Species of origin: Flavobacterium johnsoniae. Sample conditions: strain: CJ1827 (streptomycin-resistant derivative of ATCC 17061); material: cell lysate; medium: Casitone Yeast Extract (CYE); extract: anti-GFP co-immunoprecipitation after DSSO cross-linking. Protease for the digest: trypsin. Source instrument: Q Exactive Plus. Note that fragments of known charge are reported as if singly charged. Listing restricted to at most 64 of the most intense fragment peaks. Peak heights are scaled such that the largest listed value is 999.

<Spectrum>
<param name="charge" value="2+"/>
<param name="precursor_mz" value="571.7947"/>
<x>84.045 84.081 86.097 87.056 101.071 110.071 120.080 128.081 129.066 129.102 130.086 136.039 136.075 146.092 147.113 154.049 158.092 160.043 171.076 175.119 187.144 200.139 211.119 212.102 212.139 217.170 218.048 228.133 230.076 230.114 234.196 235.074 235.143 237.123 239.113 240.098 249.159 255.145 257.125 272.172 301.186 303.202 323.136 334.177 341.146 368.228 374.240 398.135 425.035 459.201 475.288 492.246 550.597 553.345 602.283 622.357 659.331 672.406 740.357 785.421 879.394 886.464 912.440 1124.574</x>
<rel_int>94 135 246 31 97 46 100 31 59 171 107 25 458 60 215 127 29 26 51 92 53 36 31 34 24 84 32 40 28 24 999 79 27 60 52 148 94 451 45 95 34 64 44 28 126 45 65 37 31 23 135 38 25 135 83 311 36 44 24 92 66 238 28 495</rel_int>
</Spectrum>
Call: QQTYFTAGVK (near certain)
Mods: none; Elemental formula: C52H79N13O16; Precursor error: -1.7 ppm; Bond coverage: 7 of 9; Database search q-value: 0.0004; Source protein: Ribosome-binding ATPase YchF (ychF, A0A1J7BSA8); Taxon: Flavobacterium johnsoniae; Stretches of unproven order: G8-V9
Annotation: 147.113 y1, 303.202 y3, 374.240 y4, 475.288 y5, 622.357 y6, 785.421 y7, 886.464 y8, 257.125 b2, 129.102 y1-H2O, 130.086 y1-NH3, 239.113 b2-H2O, 240.098 b2-NH3, 341.146 b3-NH3, 879.394 b8-H2O, 101.071 a1, 212.102 int. TAG-H2O, 228.133 int. AGV, 230.114 int. TAG, 84.045 immonium Q-NH3, 84.081 immonium K-NH3, 120.080 immonium F, 136.075 immonium Y